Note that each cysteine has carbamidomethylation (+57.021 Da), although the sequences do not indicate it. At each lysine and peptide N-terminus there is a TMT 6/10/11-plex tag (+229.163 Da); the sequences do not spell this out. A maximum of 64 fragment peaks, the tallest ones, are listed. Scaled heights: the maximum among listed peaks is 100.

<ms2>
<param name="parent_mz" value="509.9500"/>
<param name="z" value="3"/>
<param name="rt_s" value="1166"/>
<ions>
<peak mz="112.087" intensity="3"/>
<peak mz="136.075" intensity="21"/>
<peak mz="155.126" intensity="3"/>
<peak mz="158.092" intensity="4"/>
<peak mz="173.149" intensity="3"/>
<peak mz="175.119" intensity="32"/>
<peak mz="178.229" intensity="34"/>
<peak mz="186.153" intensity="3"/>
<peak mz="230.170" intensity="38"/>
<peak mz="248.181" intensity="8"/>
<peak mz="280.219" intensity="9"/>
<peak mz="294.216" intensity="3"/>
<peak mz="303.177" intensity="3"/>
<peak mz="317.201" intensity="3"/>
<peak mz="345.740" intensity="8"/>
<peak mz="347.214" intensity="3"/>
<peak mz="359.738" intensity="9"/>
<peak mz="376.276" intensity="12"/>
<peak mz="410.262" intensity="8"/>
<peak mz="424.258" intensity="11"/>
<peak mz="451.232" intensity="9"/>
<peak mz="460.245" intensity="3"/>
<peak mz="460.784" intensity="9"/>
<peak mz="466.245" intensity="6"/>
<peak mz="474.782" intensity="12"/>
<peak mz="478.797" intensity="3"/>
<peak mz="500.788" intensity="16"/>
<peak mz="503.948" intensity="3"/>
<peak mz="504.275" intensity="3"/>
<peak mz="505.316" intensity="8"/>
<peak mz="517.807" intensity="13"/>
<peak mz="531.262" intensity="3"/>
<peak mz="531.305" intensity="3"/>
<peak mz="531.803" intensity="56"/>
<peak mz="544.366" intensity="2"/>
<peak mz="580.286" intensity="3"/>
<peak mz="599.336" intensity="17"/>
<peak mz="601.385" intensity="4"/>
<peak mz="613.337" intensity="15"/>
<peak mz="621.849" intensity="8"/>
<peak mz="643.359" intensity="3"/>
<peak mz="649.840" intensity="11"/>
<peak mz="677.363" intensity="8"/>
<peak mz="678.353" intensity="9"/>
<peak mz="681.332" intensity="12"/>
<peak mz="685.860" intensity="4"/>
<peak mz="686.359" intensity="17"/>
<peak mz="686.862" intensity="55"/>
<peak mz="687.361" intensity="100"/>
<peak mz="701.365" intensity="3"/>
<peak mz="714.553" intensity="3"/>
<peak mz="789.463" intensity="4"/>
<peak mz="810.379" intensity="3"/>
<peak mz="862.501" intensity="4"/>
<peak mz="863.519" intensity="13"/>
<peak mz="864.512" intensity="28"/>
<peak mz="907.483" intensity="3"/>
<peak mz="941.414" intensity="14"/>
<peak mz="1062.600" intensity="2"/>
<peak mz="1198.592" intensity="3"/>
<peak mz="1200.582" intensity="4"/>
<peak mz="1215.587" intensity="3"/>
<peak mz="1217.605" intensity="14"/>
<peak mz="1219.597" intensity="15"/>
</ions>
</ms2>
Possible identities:
1. KMETNYQR (99%)
Modified residues: only the fixed ones
Molecular formula: C60[13C]8H112N16[15N]2O19S
Monoisotopic mass: 1526.8281 Da
Error: +0.1 ppm
Share of listed intensity explained: 35%
Backbone bonds with an ion: 7 of 7
Neutral mass: 1526.828 Da
Residues the ladder does not order: none
Peak identities: 112.087 -> imm R-NH3, 136.075 -> imm Y, 158.092 -> y1-NH3, 175.119 -> y1, 230.170 -> intact tag, 294.216 -> b1^2, 303.177 -> y2, 359.738 -> b2^2, 424.258 -> b3^2, 466.245 -> y3, 474.782 -> b4^2, 503.948 -> p-H2O^3, 504.275 -> p-NH3^3, 531.803 -> b5^2, 580.286 -> y4, 613.337 -> b6^2, 677.363 -> b7^2, 681.332 -> y5, 810.379 -> y6, 941.414 -> y7, 1062.600 -> b5

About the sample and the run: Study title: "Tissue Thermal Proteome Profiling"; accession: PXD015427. The sample derives from Rattus norvegicus. Proteins were subjected to digestion with trypsin. Acquired on Q Exactive with HCD.